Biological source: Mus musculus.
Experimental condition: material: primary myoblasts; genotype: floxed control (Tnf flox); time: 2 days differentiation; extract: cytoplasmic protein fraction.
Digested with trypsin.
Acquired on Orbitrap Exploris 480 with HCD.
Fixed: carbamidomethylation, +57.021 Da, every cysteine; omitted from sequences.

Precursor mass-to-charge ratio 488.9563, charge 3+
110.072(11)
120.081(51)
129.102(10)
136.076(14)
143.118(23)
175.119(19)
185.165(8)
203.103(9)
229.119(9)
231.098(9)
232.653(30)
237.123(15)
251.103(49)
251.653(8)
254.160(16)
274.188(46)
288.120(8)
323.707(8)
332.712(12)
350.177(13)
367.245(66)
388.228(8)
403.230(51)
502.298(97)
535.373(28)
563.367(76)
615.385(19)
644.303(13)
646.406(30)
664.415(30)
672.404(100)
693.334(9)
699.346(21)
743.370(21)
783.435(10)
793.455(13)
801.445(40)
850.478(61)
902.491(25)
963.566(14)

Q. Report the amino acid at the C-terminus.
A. It is arginine (R).

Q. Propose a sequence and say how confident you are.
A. RPLPVTEGLVEVR, 0.99

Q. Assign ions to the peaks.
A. 175.12 y1+; 203.10 TE-CO internal; 229.12 VE internal; 231.10 TE internal; 232.65 b4++; 251.65 y4++; 254.16 b2+; 274.19 y2+; 288.12 TEG internal; 323.71 b6-H2O++; 332.71 b6++; 367.25 b3+; 388.23 b7-H2O++; 403.23 y3+; 502.30 y4+; 535.37 a5+; 563.37 b5+; 615.39 y5+; 646.41 b6-H2O+; 664.42 b6+; 672.40 y6+; 783.44 y7-H2O+; 793.46 b7+; 801.45 y7+; 850.48 b8+; 902.49 y8+; 963.57 b9+

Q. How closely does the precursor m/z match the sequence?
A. Against the calculated m/z of 488.9559, the error is +0.7 ppm.

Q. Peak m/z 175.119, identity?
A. At m/z 175.119 the ion is y1+, which denotes the last residue (R), charge 1+.

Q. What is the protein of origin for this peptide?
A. Lysyl oxidase homolog 3 (Loxl3, Q9Z175), residues 181 to 193.

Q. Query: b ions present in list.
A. b2, b3, b4, b5, b6, b7, b8 and b9.